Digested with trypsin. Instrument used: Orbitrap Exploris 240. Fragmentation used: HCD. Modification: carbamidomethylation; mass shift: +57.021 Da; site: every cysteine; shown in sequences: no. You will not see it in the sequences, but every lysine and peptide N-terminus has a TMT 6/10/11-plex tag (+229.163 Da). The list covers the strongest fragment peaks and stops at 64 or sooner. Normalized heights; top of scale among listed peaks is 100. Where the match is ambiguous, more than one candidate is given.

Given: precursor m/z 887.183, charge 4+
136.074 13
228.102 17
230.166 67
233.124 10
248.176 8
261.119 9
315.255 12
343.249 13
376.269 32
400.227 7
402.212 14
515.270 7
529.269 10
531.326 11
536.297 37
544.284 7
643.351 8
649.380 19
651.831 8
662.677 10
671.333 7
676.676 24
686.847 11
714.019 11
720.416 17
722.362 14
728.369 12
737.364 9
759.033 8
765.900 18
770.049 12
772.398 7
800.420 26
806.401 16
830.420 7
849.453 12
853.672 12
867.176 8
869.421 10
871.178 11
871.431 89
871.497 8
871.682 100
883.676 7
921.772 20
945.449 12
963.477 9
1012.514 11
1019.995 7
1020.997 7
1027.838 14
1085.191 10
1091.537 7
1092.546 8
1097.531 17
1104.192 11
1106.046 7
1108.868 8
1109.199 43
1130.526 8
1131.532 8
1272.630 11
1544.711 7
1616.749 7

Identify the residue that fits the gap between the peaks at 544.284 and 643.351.
The residue mass of valine (V) is 99.068, which matches the gap of 99.067.

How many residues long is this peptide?
27 residues in total.

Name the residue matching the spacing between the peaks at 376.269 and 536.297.
The gap equals 160.028 and corresponds to cysteine (C) with carbamidomethylation, which has a residue mass of 160.031.

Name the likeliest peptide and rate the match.
GDAAVREELMAAVRENNM[Oxidation]APYYEALCK - 98%

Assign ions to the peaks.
{"136.074": "imm(Y)", "230.166": "whole tag", "376.269": "y1", "400.227": "b6++", "402.212": "b2", "529.269": "b8++", "536.297": "y2", "544.284": "b4", "643.351": "b5", "649.380": "y3", "686.847": "b11++", "720.416": "y4", "722.362": "b12++", "849.453": "y5", "871.178": "parent-CH4SO++++", "1012.514": "y6", "1019.995": "b17-NH3++", "1272.630": "y8"}

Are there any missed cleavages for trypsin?
The missed-cleavage count is 2, with no cut after R6 and R14.

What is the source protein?
26S proteasome non-ATPase regulatory subunit 6 (Psmd6, Q99JI4), residues 33 to 59.